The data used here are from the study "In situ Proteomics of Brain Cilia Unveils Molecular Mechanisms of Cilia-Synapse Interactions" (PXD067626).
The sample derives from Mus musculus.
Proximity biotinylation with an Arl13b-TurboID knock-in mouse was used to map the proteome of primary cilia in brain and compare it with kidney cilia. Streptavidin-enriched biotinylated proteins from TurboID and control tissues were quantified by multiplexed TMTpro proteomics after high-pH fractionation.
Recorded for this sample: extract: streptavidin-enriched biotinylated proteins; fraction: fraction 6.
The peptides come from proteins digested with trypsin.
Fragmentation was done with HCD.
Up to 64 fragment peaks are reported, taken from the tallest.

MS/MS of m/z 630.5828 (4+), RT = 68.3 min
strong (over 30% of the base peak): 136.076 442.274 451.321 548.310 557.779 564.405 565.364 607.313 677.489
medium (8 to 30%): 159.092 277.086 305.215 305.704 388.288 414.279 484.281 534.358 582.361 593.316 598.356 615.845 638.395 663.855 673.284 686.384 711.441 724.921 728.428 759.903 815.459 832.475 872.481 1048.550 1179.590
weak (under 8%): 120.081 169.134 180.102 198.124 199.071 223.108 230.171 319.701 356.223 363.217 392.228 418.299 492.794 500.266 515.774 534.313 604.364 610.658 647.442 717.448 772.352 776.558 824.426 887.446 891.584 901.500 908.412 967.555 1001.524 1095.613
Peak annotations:
y1+: 451.321
b1+: 442.274
b7++: 548.310
imm(Y): 136.076
y2+: 565.364
b9++: 686.384
y3+: 728.428
b6++: 484.281
tag ion: 305.215
a1+: 414.279
internal-M[Oxidation]E: 277.086
b10++: 759.903
y4+: 815.459
y5+: 872.481
b3+: 638.395
b6+: 967.555
b3++: 319.701
b7+: 1095.613
y6+: 1001.524
b13-H2O++: 887.446
b4++: 363.217
b11++: 824.426
Candidate: [TMTpro]-HPVSLEQYLM[Oxidation]EGSYNK[TMTpro], 99%
Modified residues: a TMTpro tag on the N-terminus, oxidation on M10 and a TMTpro tag on K16
Observed mass: 2518.302 Da
Order not fixed by the main ion series: P2-V3, L5-E6, Y8-L9